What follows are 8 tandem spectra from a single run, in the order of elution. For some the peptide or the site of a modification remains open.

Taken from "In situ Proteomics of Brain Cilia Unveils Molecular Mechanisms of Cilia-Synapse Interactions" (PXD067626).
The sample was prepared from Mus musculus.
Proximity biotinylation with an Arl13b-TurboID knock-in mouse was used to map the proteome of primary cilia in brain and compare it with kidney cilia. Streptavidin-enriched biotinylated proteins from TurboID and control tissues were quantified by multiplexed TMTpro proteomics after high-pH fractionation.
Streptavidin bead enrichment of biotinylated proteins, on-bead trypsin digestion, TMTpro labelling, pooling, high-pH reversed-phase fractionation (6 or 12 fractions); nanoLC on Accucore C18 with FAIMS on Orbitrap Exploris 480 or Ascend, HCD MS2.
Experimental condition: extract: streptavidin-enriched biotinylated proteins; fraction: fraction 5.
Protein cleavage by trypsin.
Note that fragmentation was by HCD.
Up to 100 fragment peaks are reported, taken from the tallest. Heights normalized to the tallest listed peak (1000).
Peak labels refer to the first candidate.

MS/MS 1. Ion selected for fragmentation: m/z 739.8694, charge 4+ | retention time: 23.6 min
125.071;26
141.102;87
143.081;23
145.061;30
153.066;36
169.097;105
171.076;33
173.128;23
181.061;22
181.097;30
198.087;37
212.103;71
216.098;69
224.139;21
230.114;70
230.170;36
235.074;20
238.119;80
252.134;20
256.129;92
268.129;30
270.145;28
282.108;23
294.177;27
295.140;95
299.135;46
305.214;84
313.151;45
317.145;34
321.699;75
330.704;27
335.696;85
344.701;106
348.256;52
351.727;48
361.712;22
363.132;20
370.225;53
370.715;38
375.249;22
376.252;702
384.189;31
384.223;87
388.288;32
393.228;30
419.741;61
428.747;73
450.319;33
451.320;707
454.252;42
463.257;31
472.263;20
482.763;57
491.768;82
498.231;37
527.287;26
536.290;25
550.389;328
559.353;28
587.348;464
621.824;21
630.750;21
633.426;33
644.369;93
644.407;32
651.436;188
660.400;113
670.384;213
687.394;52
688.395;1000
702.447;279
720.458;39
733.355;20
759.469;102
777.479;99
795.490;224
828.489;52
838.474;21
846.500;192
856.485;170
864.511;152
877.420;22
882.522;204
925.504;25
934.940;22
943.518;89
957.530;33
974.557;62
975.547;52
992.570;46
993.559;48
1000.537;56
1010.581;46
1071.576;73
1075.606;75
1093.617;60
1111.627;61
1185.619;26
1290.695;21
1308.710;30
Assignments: no assignments
Proposed peptide: no peptide assigned

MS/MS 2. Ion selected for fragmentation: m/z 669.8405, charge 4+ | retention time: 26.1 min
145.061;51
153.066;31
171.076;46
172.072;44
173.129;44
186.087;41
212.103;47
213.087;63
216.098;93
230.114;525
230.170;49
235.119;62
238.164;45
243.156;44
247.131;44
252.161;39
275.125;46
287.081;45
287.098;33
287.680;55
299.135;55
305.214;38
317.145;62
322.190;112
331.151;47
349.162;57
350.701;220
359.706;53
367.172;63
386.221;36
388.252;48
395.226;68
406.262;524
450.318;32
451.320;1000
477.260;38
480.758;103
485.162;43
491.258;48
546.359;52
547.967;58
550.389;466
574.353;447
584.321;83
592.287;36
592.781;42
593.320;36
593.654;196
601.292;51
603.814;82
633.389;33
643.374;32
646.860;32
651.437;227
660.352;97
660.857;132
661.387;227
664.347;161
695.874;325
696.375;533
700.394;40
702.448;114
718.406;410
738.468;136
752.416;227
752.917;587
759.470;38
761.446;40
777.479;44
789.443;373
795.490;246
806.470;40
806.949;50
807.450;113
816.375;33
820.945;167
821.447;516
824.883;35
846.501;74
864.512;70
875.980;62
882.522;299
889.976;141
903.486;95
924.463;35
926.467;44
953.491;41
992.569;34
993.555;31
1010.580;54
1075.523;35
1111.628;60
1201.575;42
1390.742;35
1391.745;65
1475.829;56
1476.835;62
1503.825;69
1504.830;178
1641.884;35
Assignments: y1 451.320, y2 550.389, y3 651.437, y4 738.468, y5 795.490, y6 882.522, y7 1010.580, y8 1111.628, b1 406.262, b3 574.353, b4 661.387, b5 718.406, b6 789.443, b7 903.486, y5-H2O 777.479, y6-H2O 864.512, y7-H2O 992.569, y7-NH3 993.555, b4-H2O 643.374, b5-H2O 700.394, b11-H2O 1201.575, a3 546.359, a4 633.389, a6 761.446, SG internal 145.061, NG internal 172.072, AN internal 186.087, QT-H2O internal 212.103, SQ internal 216.098, QT internal 230.114, NGD internal 287.098, SQT-H2O internal 299.135, SQT internal 317.145, tag ion 305.214
Proposed peptide: [TMTpro]-TPASGANGDGSMSQTQSGSTVK[TMTpro]
Match probability: 99%
Modifications: a TMTpro tag on the N-terminus and a TMTpro tag on K22; Calculated monoisotopic mass: 2675.3318 Da; Intensity explained: 49%; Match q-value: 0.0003; Protein's organism: Achromobacter lyticus; Termini: one end was not made by the enzyme

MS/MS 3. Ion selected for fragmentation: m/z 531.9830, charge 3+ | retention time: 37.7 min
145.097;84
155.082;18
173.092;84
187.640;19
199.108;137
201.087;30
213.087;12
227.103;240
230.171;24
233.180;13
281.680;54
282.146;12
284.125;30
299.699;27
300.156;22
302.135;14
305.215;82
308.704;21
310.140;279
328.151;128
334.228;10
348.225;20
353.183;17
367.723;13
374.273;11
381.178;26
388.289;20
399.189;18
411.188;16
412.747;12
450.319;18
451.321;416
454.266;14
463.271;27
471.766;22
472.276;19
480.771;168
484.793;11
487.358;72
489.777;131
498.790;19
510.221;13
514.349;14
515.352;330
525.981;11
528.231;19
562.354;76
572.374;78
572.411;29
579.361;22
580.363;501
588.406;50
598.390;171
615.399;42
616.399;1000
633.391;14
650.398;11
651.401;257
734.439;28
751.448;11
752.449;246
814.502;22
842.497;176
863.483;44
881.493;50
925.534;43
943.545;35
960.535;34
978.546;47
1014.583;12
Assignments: y1 451.321, y2 580.363, y3 651.401, y4 752.449, y5 881.493, y6 978.546, y6²⁺ 489.777, b2 515.352, b3 616.399, b5 842.497, b6 943.545, b7 1014.583, y2-H2O 562.354, y2-H2O²⁺ 281.680, y3-H2O 633.391, y4-H2O 734.439, y4-H2O²⁺ 367.723, y5-H2O 863.483, y6-H2O 960.535, y6-H2O²⁺ 480.771, b3-H2O 598.390, b6-H2O 925.534, a1 374.273, a2 487.358, a3 588.406, a5 814.502, parent-H2O³⁺ 525.981, TA-CO internal 145.097, TA-H2O internal 155.082, TA internal 173.092, TP internal 199.108, AE internal 201.087, PE internal 227.103, ETA-H2O internal 284.125, ETA internal 302.135, TPE-H2O internal 310.140, TPE internal 328.151, PETA internal 399.189, PETAE internal 528.231, tag ion 305.215
Proposed peptide: [TMTpro]-PITPETAEK[TMTpro]
Match probability: 99%
Modifications: a TMTpro tag on the N-terminus and a TMTpro tag on K9; Calculated monoisotopic mass: 1592.9271 Da; Intensity explained: 89%; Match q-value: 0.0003; Protein's organism: Mus musculus

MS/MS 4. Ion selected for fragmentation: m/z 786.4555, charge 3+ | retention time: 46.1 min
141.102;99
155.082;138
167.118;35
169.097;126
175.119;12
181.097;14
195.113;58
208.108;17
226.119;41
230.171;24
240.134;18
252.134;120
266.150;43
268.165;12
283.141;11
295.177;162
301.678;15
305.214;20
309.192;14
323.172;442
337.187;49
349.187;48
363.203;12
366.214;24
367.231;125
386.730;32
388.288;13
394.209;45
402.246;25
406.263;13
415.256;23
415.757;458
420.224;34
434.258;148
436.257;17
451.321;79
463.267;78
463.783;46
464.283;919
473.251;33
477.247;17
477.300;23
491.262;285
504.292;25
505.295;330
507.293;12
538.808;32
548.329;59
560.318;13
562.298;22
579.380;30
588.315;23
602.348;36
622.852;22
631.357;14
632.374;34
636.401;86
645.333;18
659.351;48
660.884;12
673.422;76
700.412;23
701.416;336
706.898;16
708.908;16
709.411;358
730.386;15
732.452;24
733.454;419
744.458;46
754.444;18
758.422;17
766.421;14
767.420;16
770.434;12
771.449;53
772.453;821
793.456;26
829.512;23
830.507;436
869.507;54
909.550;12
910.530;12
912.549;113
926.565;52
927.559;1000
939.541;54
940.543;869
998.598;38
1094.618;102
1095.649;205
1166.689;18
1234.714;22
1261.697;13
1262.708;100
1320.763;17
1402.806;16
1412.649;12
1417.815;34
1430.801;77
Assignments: y1 451.321, y2 579.380, y3 636.401, y4 733.454, y4²⁺ 367.231, y5 830.507, y5²⁺ 415.757, y6 927.559, y6²⁺ 464.283, y7 998.598, y8 1095.649, y8²⁺ 548.329, y9 1166.689, y10²⁺ 632.374, y11 1320.763, y11²⁺ 660.884, y12 1417.815, y12²⁺ 709.411, y14²⁺ 793.456, b1 434.258, b2 505.295, b3 602.348, b4 701.416, b5 772.453, b6 869.507, b7 940.543, b9 1094.618, b11 1262.708, b13 1430.801, y6-NH3 910.530, b5-H2O 754.444, a1 406.263, a2 477.300, a4 673.422, a5 744.458, a7 912.549, a11 1234.714, a13 1402.806, AP-CO internal 141.102, PG internal 155.082, PP-CO internal 167.118, AP internal 169.097, PP internal 195.113, APG internal 226.119, APA internal 240.134, PGP internal 252.134, PAP internal 266.150, APV internal 268.165, PGQ internal 283.141, PAPG internal 323.172, APAP internal 337.187, PPPG internal 349.187, PAPP internal 363.203, PAPGP internal 420.224, PVAPA internal 436.257, PPPGQ internal 477.247, PAPGPA internal 491.262, tag ion 305.214
Proposed peptide: [TMTpro]-EAPVAPAPGPAPAPPPGQK[TMTpro]
Match probability: 99%
Modifications: a TMTpro tag on the N-terminus and a TMTpro tag on K19; Calculated monoisotopic mass: 2356.3400 Da; Intensity explained: 89%; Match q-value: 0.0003; Protein's organism: Mus musculus

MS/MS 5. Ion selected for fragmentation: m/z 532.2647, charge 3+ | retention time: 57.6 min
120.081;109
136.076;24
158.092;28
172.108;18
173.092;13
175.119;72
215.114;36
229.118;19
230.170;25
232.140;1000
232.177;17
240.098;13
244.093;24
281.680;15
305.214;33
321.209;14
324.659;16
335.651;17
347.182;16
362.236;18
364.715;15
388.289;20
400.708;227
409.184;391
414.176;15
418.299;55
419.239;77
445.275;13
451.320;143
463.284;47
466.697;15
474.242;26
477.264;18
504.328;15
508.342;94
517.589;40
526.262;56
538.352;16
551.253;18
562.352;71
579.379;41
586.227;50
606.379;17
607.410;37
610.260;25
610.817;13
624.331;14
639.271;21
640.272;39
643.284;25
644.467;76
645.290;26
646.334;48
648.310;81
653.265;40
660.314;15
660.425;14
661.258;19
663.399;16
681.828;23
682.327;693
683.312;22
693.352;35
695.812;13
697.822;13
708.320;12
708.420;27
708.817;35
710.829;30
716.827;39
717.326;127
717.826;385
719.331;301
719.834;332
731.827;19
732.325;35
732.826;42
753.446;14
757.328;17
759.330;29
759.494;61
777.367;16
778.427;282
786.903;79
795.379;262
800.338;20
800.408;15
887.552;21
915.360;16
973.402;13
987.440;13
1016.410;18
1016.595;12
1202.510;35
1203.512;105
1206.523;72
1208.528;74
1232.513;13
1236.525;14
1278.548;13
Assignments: y1 175.119, y2 232.140, y5 551.253, y6 648.310, y6²⁺ 324.659, y7 795.379, y8²⁺ 466.697, b1 362.236, b2 463.284, b3 562.352, b4 663.399, b5 800.408, y1-NH3 158.092, y2-NH3 215.114, y7-H2O 777.367, y8-NH3 915.360, y9-NH3 1016.410, b2-H2O 445.275, parent-H2O³⁺ 526.262, Imm-F 120.081, tag ion 305.214
Proposed peptide: [TMTpro]-GTVTDFPGFDGR with a sodium ion in place of a proton (+21.982 Da); the site is not settled
Match probability: 90%
Protein's organism: Mus musculus

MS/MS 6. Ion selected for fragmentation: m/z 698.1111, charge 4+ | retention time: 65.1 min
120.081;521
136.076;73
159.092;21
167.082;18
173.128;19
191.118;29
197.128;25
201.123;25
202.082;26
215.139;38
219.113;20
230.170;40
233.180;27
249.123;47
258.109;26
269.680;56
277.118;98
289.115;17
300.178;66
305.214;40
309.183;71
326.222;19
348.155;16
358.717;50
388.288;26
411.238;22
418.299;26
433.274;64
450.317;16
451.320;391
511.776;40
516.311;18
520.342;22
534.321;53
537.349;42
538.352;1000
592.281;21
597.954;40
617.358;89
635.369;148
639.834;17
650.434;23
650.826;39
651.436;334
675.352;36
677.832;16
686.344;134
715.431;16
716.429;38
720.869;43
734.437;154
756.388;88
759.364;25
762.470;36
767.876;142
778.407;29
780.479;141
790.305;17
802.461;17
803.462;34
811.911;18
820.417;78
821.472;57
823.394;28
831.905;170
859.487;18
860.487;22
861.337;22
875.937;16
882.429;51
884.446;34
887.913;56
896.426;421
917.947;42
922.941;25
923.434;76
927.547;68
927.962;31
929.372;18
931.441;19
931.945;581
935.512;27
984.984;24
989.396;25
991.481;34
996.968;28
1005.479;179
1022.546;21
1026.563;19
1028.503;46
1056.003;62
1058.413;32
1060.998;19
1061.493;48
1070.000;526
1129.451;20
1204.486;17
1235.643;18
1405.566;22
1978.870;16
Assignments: y1 451.320, y2 538.352, y2²⁺ 269.680, y3 651.436, y3²⁺ 326.222, y4 780.479, y5 927.547, y9²⁺ 720.869, y10²⁺ 756.388, y11²⁺ 820.417, y12²⁺ 884.446, y13²⁺ 927.962, y14²⁺ 984.984, y15²⁺ 1028.503, b1 433.274, b2 534.321, b3 635.369, b4 734.437, b5 821.472, b6 935.512, b7 1022.546, y2-H2O 520.342, y4-H2O 762.470, y11-NH3²⁺ 811.911, y12-NH3²⁺ 875.937, b2-H2O 516.311, b3-H2O 617.358, b4-H2O 716.429, b5-H2O 803.462, TV-CO internal 173.128, AF-CO internal 191.118, TV internal 201.123, SN internal 202.082, AF internal 219.113, FE-CO internal 249.123, FE internal 277.118, SNS internal 289.115, AFE internal 348.155, Imm-F 120.081, Imm-Y 136.076, tag ion 305.214
Proposed peptide: [TMTpro]-QTTVSNSQQAYQEAFEISK[TMTpro], carrying a sodium ion in place of a proton (+21.982 Da) at an undetermined site
Match probability: 90%
Protein's organism: Mus musculus

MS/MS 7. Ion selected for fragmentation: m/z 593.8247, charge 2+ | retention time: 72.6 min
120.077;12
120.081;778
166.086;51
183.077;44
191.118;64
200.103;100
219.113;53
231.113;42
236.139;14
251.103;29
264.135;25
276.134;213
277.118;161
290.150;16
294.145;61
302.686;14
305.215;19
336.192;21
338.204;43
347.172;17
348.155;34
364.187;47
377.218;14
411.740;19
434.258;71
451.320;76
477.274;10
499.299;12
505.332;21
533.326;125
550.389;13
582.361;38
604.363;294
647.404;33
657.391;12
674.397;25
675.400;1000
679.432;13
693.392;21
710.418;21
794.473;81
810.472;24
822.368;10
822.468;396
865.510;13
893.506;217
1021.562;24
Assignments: y1 166.086, y2 294.145, b1 434.258, b2 533.326, b3 604.363, b4 675.400, b5 822.468, b6 893.506, b7 1021.562, y2-H2O 276.134, y2-NH3 277.118, y3-H2O 347.172, y3-NH3 348.155, b4-H2O 657.391, a2 505.332, a4 647.404, a5 794.473, a6 865.510, AF-CO internal 191.118, AQ internal 200.103, AF internal 219.113, AAF internal 290.150, Imm-F 120.081, tag ion 305.215
Proposed peptide: [TMTpro]-EVAAFAQF
Match probability: 99%
Modifications: a TMTpro tag on the N-terminus; Calculated monoisotopic mass: 1185.6355 Da; Intensity explained: 87%; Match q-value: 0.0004; Termini: one end was not made by the enzyme

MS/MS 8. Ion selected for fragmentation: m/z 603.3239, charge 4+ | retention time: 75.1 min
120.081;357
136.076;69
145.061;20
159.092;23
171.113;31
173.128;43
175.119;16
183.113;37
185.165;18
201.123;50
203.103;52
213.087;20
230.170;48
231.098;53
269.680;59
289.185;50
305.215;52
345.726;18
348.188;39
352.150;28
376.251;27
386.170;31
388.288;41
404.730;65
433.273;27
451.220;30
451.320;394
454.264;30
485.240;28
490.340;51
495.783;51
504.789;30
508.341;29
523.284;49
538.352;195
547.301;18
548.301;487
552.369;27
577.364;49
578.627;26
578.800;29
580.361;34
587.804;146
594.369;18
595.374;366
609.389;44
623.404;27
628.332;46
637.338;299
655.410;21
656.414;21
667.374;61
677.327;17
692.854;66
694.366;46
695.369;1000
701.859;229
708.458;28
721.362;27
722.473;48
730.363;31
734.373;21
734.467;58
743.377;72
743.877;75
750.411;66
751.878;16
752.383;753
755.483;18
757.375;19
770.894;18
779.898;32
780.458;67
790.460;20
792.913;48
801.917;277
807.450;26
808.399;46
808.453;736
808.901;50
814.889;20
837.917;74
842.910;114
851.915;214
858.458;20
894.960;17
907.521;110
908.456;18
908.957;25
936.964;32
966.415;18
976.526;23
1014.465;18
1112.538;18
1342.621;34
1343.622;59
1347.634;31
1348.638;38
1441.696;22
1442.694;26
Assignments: y1 451.320, y2 538.352, y2²⁺ 269.680, y3 595.374, y4 708.458, y9²⁺ 587.804, y10²⁺ 637.338, y11²⁺ 701.859, y12²⁺ 752.383, y13²⁺ 801.917, y14²⁺ 858.458, b2 433.273, b3 548.301, b4 695.369, b5 808.453, b6 907.521, y3-H2O 577.364, y3-H2O²⁺ 289.185, y4-H2O²⁺ 345.726, y9-H2O²⁺ 578.800, y10-H2O²⁺ 628.332, y11-H2O²⁺ 692.854, y12-H2O²⁺ 743.377, y12-NH3²⁺ 743.877, y13-H2O²⁺ 792.913, a4 667.374, a5 780.458, GS internal 145.061, LG internal 171.113, VT-CO internal 173.128, VT-H2O internal 183.113, VT internal 201.123, TE-CO internal 203.103, TE-H2O internal 213.087, TE internal 231.098, Imm-F 120.081, tag ion 305.215
Proposed peptide: [TMTpro]-GADFLVTEVENGGSLGSK[TMTpro] and a sodium ion in place of a proton (+21.982 Da), position not fixed by the fragments
Match probability: 90%
Protein's organism: Mus musculus